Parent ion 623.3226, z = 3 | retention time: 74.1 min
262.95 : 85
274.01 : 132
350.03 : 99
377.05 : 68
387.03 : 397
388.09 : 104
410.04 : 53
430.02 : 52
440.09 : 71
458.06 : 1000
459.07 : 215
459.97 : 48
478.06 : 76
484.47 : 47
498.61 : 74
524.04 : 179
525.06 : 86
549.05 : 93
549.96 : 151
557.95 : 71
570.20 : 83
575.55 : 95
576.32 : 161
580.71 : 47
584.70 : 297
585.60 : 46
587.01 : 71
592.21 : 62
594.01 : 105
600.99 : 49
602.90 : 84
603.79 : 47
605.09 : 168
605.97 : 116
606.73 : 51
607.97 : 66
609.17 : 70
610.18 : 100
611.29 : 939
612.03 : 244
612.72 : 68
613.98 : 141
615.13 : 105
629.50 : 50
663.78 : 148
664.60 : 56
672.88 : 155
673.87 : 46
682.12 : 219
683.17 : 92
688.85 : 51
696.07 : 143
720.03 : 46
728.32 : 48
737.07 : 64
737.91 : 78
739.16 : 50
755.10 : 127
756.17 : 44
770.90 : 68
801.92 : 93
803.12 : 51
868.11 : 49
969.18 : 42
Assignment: AATSFPQVVLTAASFDSR - 0.90
Mods: none; Calculated mass: 1866.9476 Da; Explained intensity: 29%; Backbone bonds with an ion: 4 of 17; Order not shown by the fragments: A1-F5, P6-A12, F15-R18
Fragment annotation:
262.95 : 85 = unknown
274.01 : 132 = unknown
350.03 : 99 = unknown
377.05 : 68 = unknown
387.03 : 397 = unknown
388.09 : 104 = unknown
410.04 : 53 = unknown
430.02 : 52 = unknown
440.09 : 71 = unknown
458.06 : 1000 = unknown
459.07 : 215 = unknown
459.97 : 48 = unknown
478.06 : 76 = b5
484.47 : 47 = unknown
498.61 : 74 = unknown
524.04 : 179 = y4
525.06 : 86 = unknown
549.05 : 93 = unknown
549.96 : 151 = unknown
557.95 : 71 = unknown
570.20 : 83 = unknown
575.55 : 95 = unknown
576.32 : 161 = unknown
580.71 : 47 = unknown
584.70 : 297 = b12-H2O²⁺
585.60 : 46 = unknown
587.01 : 71 = unknown
592.21 : 62 = unknown
594.01 : 105 = b12²⁺ or y5-NH3
600.99 : 49 = unknown
602.90 : 84 = unknown
603.79 : 47 = unknown
605.09 : 168 = unknown
605.97 : 116 = unknown
606.73 : 51 = unknown
607.97 : 66 = unknown
609.17 : 70 = unknown
610.18 : 100 = unknown
611.29 : 939 = y5
612.03 : 244 = unknown
612.72 : 68 = unknown
613.98 : 141 = unknown
615.13 : 105 = unknown
629.50 : 50 = unknown
663.78 : 148 = b14-H2O²⁺
664.60 : 56 = unknown
672.88 : 155 = b14²⁺
673.87 : 46 = unknown
682.12 : 219 = y6
683.17 : 92 = y6 iso1
688.85 : 51 = unknown
696.07 : 143 = y13²⁺
720.03 : 46 = unknown
728.32 : 48 = unknown
737.07 : 64 = unknown
737.91 : 78 = unknown
739.16 : 50 = unknown
755.10 : 127 = unknown
756.17 : 44 = unknown
770.90 : 68 = unknown
801.92 : 93 = unknown
803.12 : 51 = unknown
868.11 : 49 = unknown
969.18 : 42 = unknown

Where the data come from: The enzyme used for digestion was trypsin. Fragmented using CID. Fragments were measured at unit resolution, so match them within 0.5 m/z.